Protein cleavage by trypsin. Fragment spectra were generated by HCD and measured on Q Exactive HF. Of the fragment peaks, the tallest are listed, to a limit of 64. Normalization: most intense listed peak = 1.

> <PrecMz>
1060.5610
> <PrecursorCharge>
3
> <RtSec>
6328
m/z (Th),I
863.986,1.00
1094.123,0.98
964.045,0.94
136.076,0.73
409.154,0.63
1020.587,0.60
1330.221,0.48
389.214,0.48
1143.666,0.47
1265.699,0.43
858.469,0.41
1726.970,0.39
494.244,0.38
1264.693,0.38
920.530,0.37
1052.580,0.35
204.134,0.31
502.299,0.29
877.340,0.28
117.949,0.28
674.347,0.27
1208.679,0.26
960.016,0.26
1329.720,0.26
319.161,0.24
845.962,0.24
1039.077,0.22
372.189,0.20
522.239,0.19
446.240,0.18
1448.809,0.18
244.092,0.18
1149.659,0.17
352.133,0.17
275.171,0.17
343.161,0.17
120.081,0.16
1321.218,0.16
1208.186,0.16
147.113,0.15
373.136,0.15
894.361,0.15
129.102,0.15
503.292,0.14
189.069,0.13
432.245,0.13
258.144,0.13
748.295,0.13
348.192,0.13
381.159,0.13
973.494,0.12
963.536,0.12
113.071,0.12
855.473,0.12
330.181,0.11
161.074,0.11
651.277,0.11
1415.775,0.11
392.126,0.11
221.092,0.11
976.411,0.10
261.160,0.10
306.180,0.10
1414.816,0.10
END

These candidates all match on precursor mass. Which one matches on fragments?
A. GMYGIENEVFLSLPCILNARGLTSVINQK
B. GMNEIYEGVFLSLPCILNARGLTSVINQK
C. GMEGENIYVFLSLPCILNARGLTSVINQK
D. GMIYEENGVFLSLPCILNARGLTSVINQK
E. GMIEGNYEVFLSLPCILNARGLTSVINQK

Select A (GMYGIENEVFLSLPCILNARGLTSVINQK).

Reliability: very strong
Labelled peaks: imm. F 120.081, y1-H2O 129.102, imm. Y 136.076, y1 147.113, a2 161.074, b2 189.069, int(YG) 221.092, int(EN) 244.092, y2-NH3 258.144, int(FL) 261.160, y2 275.171, int(FLS-H2O) 330.181, int(NEV) 343.161, int(FLS) 348.192, b3 352.133, y3-NH3 372.189, int(ENE) 373.136, a4 381.159, y3 389.214, b4 409.154, a5 494.244, y4 502.299, b5 522.239, b6 651.277, b7-NH3 748.295, y16-NH3^2 855.473, y16^2 863.986, b8-NH3 877.340, b8 894.361, y17^2 920.530, y18^2 964.045, b9-NH3 976.411, y19^2 1020.587, y20^2 1094.123, y21^2 1143.666, y22^2 1208.186, y22^2 isotope 1208.679, y24-NH3^2 1321.218, y24^2 1329.720, y24^2 isotope 1330.221, y16 1726.970